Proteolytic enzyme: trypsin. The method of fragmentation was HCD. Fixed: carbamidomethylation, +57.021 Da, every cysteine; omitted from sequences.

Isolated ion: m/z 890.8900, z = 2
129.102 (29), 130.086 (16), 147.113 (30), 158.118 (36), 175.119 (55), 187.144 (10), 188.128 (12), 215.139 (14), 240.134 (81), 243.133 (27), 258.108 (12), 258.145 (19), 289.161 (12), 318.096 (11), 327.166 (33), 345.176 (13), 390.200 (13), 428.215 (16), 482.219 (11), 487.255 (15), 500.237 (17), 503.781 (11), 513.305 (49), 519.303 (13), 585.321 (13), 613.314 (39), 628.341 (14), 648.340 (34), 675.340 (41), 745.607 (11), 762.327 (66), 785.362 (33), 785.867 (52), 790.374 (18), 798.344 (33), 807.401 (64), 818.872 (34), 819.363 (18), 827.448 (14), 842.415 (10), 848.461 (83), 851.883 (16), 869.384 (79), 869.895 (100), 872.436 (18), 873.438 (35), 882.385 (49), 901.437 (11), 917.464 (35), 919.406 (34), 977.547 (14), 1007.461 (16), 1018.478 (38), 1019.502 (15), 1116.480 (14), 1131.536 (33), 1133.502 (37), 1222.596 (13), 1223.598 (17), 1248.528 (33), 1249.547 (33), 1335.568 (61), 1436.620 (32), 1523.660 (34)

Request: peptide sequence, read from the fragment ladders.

Since the precursor at m/z 890.8900 has charge 2+, its neutral mass is 1779.765 Da.

y series (read from the C-terminus; start 19.018, water plus a proton):
y1 147.113: +128.095 = K
y3 390.200: +243.087 = possibly D + Q, or E + N, or G + W
y5 675.340: +285.140 = possibly E + R, or V + W
y6 790.374: +115.034 = D
y7 919.406: +129.032 = E
y8 1018.478: +99.072 = V
y9 1133.502: +115.024 = D
y10 1248.528: +115.026 = D
y11 1335.568: +87.040 = S
y12 1436.620: +101.052 = T
y13 1523.660: +87.040 = S
From the final y ion to the whole peptide (MH+): 257.11 = possibly A + W, or E + Q

Starting from a proton (1.007), the b series reads from the N-terminus:
b2 258.145: +257.138 = possibly E + K, or R + T
b3 345.176: +87.031 = S

These singly charged ions give only part of the sequence: [257.138 Da]STSDDVED[285.140 Da][243.087 Da]K.

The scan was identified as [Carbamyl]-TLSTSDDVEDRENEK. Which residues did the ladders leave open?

[Carbamyl]-TL accounts for the 257.138 gap (calc. 257.138).
RE accounts for the 285.140 gap (calc. 285.144).
NE accounts for the 243.087 gap (calc. 243.086).
The peptide's calculated mass is 1779.776 Da.

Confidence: 0.99
Peak identities: 240.134 [b2-18], 762.327 [y13^2], 1335.568 [y11], 882.385 [precursor-17^2], 675.340 [y5], 1018.478 [y8], 1133.502 [y9], 818.872 [y14^2], 1523.660 [y13], 919.406 [y7], 327.166 [b3-18], 1248.528 [y10], 1436.620 [y12], 147.113 [y1], 129.102 [y1-18], 258.145 [b2], 790.374 [y6], 130.086 [y1-17], 428.215 [b4-18], 1116.480 [y9-17], 345.176 [b3], 390.200 [y3], 318.096 [internal-SDD]